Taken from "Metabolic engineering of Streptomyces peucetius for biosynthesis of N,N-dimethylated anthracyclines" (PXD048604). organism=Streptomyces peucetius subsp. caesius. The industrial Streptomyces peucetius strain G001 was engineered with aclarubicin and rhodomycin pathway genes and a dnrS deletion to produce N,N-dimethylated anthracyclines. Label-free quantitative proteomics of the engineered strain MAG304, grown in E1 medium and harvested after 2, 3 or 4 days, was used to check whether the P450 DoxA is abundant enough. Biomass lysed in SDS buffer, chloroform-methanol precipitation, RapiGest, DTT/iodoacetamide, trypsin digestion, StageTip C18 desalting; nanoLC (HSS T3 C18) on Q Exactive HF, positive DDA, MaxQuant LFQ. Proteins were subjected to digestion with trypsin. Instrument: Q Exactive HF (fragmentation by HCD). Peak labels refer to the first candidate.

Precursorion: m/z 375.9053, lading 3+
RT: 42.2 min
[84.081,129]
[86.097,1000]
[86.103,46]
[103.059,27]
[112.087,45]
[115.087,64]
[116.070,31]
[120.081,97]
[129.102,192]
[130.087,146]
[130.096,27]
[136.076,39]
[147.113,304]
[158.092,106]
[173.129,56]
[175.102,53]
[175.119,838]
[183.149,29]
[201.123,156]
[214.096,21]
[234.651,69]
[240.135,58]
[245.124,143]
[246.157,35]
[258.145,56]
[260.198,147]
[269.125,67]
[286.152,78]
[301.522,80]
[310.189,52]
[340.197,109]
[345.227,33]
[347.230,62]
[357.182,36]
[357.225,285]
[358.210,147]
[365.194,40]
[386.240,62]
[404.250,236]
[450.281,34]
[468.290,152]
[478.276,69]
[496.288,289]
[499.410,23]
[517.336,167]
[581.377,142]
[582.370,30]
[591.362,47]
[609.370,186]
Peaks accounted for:
- Imm-K-NH3, 84.08
- Imm-L/I, 86.10
- Imm-R-NH3, 112.09
- y1-H2O, 129.10
- y1-NH3, 130.09
- y1, 147.11
- internal-SL-CO, 173.13
- internal-SL, 201.12
- b4-NH3^2, 240.14
- internal-LGS, 258.15
- y2, 260.20
- b2-NH3, 269.13
- b2, 286.15
- y3, 347.23
- b3-H2O, 365.19
- y4-H2O, 386.24
- y4, 404.25
- a4, 468.29
- b4-H2O, 478.28
- b4, 496.29
- y5, 517.34
- a5, 581.38
- b5-H2O, 591.36
- b5, 609.37
Best match: ERPLLLGSLK
Est. probability: 0.99
PTMs: none | Calculated monoisotopic mass: 1124.6917 Da | Matched intensity: 61% | Bond coverage: 7 of 9 | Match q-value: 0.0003 | Measured neutral mass: 1124.694 Da